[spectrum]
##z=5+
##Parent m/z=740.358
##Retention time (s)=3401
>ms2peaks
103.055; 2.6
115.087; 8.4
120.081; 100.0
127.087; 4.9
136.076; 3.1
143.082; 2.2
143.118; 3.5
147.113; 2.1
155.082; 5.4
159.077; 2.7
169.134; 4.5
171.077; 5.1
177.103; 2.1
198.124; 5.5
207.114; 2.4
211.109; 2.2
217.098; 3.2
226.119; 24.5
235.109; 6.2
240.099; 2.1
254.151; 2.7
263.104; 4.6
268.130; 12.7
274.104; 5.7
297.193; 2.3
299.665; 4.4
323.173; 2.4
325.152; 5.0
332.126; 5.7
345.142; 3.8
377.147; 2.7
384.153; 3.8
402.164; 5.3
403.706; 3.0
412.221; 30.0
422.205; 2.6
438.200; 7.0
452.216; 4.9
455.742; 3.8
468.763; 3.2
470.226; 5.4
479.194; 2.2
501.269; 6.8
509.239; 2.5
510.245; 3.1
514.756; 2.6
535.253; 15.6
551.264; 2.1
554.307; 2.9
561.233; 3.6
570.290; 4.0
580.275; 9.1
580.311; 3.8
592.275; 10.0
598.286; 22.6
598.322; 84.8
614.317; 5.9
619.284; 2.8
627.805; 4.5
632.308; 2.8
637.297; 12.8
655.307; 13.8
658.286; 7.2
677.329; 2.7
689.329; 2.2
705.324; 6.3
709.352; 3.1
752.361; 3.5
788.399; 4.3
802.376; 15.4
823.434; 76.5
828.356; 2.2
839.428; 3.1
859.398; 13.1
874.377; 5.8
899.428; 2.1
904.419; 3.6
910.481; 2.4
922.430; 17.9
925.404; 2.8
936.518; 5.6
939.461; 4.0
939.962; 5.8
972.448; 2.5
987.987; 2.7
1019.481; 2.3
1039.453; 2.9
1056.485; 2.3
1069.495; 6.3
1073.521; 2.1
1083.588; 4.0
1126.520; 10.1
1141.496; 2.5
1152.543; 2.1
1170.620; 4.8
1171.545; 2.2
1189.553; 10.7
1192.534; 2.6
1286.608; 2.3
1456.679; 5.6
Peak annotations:
| m/z | ion |
|---|---|
| 120.081 | F immonium |
| 127.087 | internal GP-28 |
| 143.082 | internal P(+15.99)G-28 |
| 147.113 | y1 |
| 155.082 | internal GP |
| 159.077 | b2 |
| 171.077 | internal P(+15.99)G |
| 198.124 | internal PQ-28 |
| 207.114 | internal FS-28 |
| 211.109 | internal PP(+15.99) |
| 217.098 | internal FS-18 |
| 226.119 | internal PQ |
| 235.109 | internal FS |
| 254.151 | internal GPV |
| 263.104 | internal FD |
| 268.130 | internal GPP(+15.99) |
| 274.104 | b3 |
| 299.665 | y5^2 |
| 323.173 | internal PQP |
| 325.152 | internal GPP(+15.99)G |
| 345.142 | b4 |
| 377.147 | internal GGFD |
| 384.153 | b5-18 |
| 402.164 | b5 |
| 403.706 | y7-17^2 |
| 412.221 | y7^2 |
| 438.200 | internal P(+15.99)GPP(+15.99)G |
| 452.216 | internal PPQE |
| 468.763 | y8^2 |
| 501.269 | y4 |
| 509.239 | internal P(+15.99)GPPSG |
| 535.253 | internal PP(+15.99)GPP(+15.99)G |
| 561.233 | internal PSGGFD |
| 570.290 | a7 |
| 580.275 | b7-18 |
| 580.311 | y5-18 |
| 598.286 | b7 |
| 598.322 | y5 |
| 637.297 | b8-18 |
| 655.307 | b8 |
| 677.329 | internal PQPPQE |
| 709.352 | y6-17 |
| 752.361 | b9 |
| 823.434 | y7 |
| 904.419 | b11-18 |
| 922.430 | b11 |
| 936.518 | y8 |
| 939.461 | y17^2 |
| 939.962 | y17^2 13C |
| 987.987 | y18^2 |
| 1019.481 | b12 |
| 1083.588 | y9 |
| 1170.620 | y10 |
| 1171.545 | b14-18 |
| 1189.553 | b14 |
| 1286.608 | b15 |
| 1456.679 | b17 |
Best match: TGDAGPVGPP(+15.99)GPP(+15.99)GPP(+15.99)GPP(+15.99)GPPSGGFDFSFLPQPPQEK
Confidence: 0.70
Neutral mass: 3696.754 Da

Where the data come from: Recorded for this sample: organism: Panthera leo; material: bone; setting: modern museum specimen; extract: ammonium bicarbonate extraction, trypsin digestion. The proteins had been digested by trypsin. The fragmentation method was HCD, and the measurements were made on Orbitrap Exploris 480.